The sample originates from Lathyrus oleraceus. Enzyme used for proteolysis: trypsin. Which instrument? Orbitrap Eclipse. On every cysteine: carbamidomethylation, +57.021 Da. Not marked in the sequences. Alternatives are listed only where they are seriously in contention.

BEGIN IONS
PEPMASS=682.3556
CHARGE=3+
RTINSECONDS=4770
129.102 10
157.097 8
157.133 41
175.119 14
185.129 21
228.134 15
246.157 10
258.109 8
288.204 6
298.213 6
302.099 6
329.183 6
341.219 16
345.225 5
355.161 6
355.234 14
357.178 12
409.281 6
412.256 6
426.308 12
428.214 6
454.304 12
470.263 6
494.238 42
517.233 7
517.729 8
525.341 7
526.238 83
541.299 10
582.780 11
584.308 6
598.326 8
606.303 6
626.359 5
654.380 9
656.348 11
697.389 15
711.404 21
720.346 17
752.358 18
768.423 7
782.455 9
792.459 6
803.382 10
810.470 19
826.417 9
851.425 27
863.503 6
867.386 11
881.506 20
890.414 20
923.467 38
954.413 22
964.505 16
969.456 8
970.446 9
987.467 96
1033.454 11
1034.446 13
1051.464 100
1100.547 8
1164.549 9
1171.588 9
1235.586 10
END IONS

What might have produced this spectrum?
#1 ALLGVAEGVALPSM[+15.9949]NNM[+15.9949]VAR (0.99)

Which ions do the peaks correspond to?
129.10,int GV-CO
157.10,int GV
157.13,a2+
175.12,y1+
185.13,b2+
228.13,int GVA
246.16,y2+
258.11,int AEG
298.21,b3+
341.22,int LGVA
345.23,y3+
355.23,b4+
357.18,int GVAE
426.31,a5+
454.30,b5+
494.24,y9-CH4SO++
517.23,y9-H2O++
517.73,y9-NH3++
525.34,b6+
526.24,y9++
582.78,y10++
606.30,y5+
654.38,b7+
656.35,y6-CH4SO+
711.40,b8+
720.35,y6+
752.36,y14-NH3++
792.46,b9-H2O+
803.38,y7-CH4SO+
810.47,b9+
863.50,b10-H2O+
867.39,y7+
881.51,b10+
890.41,y8-CH4SO+
954.41,y8+
987.47,y9-CH4SO+
1033.45,y9-H2O+
1034.45,y9-NH3+
1051.46,y9+
1100.55,y10-CH4SO+
1164.55,y10+
1171.59,y11-CH4SO+
1235.59,y11+

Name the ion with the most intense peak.
The ion observed at m/z 1051.464 is y9+. It represents the last 9 residues (PSMNNMVAR), charge 1+.

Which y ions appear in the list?
y1, y2, y3, y5, y6, y7, y8, y9, y10 and y11.

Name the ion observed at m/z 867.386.
m/z: 867.386 | Ion: y7+ | Description: the last 7 residues (MNNMVAR), charge 1+

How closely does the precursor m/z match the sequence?
Calculated m/z 682.3555 implies an error of +0.2 ppm.